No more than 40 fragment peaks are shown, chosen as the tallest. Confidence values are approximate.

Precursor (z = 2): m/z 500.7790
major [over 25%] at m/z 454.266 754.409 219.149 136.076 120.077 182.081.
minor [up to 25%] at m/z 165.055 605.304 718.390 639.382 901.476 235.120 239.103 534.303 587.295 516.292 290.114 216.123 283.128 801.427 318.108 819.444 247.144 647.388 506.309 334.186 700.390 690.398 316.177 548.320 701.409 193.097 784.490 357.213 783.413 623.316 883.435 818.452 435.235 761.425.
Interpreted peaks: 219.149 = a2, 247.144 = b2, 357.213 = y3, 454.266 = y4, 639.382 = y6, 754.409 = y7, 901.476 = y8
Candidate: VFDGKPPQL
Reliability: near certain, 99%
Other contenders: none found
Mods: none; Mass error: +4.5 ppm; Matched intensity: 40%; Bonds covered: 5 of 8; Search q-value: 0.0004; Protein match: Flap endonuclease 1 (FEN1, P39748); Protein's organism: Homo sapiens; Precursor neutral mass: 999.543 Da; Residues the ladder does not order: G4-K5, P7-L9
Probably mixed in: VPHSIINGY [z=2] - 182.081 = y1, 239.103 = y2, 334.186 = b3, 534.303 = b5, 647.388 = b6, 761.425 = b7, 818.452 = b8

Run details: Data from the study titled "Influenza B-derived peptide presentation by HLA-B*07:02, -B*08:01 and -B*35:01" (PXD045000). Organism(s): Homo sapiens. Sample conditions: strain: C1R.B*35:01; material: B-lymphoblastoid cells; genotype: transfected with HLA-B*35:01; treatment: uninfected; extract: HLA class I peptides immunopurified with W6/32 antibody; fraction: pool 6. No enzymatic digestion preceded the measurement of these peptides. Instrument of acquisition: Q Exactive.